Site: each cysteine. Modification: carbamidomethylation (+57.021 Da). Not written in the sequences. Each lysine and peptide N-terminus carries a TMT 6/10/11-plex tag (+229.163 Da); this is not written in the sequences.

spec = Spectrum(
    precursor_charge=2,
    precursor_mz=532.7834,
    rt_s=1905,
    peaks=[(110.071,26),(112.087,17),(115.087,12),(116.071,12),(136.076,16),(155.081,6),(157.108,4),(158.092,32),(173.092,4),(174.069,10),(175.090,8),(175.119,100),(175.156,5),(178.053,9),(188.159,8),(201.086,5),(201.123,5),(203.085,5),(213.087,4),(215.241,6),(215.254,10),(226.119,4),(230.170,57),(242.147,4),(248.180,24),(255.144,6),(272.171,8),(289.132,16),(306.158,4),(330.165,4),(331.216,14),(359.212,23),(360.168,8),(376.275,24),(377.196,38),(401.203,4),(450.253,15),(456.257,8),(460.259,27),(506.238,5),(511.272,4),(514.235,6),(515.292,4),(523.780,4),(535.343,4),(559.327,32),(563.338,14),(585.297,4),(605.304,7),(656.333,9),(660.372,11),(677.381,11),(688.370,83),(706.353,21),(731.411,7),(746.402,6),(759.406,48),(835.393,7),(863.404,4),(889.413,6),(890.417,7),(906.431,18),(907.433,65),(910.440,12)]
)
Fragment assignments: y1 +R (175.119), y2 +M (306.158), y3 +A (377.196), y4 +E (506.238), y5 +V (605.304), y6 +T (706.353), b1 +E (359.212), b2 +T (460.259), b3 +V (559.327), b4 +E (688.370), b5 +A (759.406), y1-H2O (157.108), y1-NH3 (158.092), y2-NH3 (289.132), y3-NH3 (360.168), a1 (331.216), a4 (660.372), a5 (731.411), parent-H2O^2 (523.780), internal EA-CO (173.092), internal AM-CO (175.090), internal EA (201.086), internal TV (201.123), internal AM (203.085), internal TVE (330.165), internal TVEA (401.203), imm. R-NH3 (112.087), cleaved tag (230.170)
Assignment: ETVEAMR
Est. probability: 0.99
Modified residues: only the fixed ones
Formula: C41[13C]4H78N11[15N]O15S
Calculated mass: 1063.5535 Da
Mass error: -1.2 ppm
Share of listed intensity explained: 60%
Backbone bonds with an ion: 6 of 6
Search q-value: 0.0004
Neutral mass: 1063.552 Da
Order not fixed by the main ion series: none

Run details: Proteolysis was carried out with trypsin.